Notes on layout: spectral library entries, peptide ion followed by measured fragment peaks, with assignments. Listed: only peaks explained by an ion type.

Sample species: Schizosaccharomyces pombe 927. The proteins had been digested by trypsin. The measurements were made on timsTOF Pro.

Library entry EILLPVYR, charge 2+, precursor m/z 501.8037
215.142 8 a2
338.183 10 y2
356.216 10 b3
420.226 6 y3-NH3
423.299 5 int LLPV
516.290 5 y4-H2O
517.281 28 y4-NH3
534.303 100 y4
647.387 78 y5
760.470 75 y6
873.555 10 y7
Posterior probability: 99%

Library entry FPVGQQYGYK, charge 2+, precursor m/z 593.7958
245.124 21 b2
530.268 12 y4
769.354 13 y6-NH3
843.401 100 y7
877.407 20 b8
942.465 14 y8
1039.505 21 y9
Posterior probability: 99%

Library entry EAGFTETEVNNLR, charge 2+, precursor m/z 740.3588
402.246 7 y3
488.211 11 b5-H2O
506.222 13 b5
516.289 37 y4
529.272 9 y9-H2O^2
529.758 8 y9-NH3^2
615.354 45 y5
617.258 14 b6-H2O
631.310 9 y11-H2O^2
727.377 6 y6-NH3
744.399 63 y6
828.414 9 y7-NH3
845.448 100 y7
956.481 13 y8-H2O
974.488 63 y8
1057.526 10 y9-H2O
1075.541 93 y9
Posterior probability: 99%

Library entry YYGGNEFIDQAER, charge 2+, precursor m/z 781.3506
299.136 57 a2
358.134 9 int GGNE
375.200 8 y3
384.160 45 b3
441.176 13 b4
503.258 46 y4
538.193 17 b5-NH3
601.262 9 y5-NH3
618.284 100 y5
667.237 26 b6-NH3
684.268 15 b6
714.339 9 y6-NH3
731.368 91 y6
878.438 26 y7
989.470 10 y8-H2O
1007.484 14 y8
1008.485 16 y8 13C
1178.540 9 y10
1235.565 55 y11
1398.628 29 y12
1561.692 49 precursor
Posterior probability: 99%

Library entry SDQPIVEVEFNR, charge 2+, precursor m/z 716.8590
303.128 3 a3
331.124 12 b3
428.180 6 b4
436.227 16 y3
439.252 3 int PIVE
513.264 3 a5
538.318 3 int PIVEV
541.256 4 b5
543.291 3 y9-NH3^2
565.275 22 y4
615.821 3 y10^2
664.341 27 y5
769.371 5 b7
775.378 8 y6-H2O
793.385 60 y6
892.449 60 y7
1005.529 11 y8
1102.588 100 y9
1212.634 27 y10-H2O
Posterior probability: 99%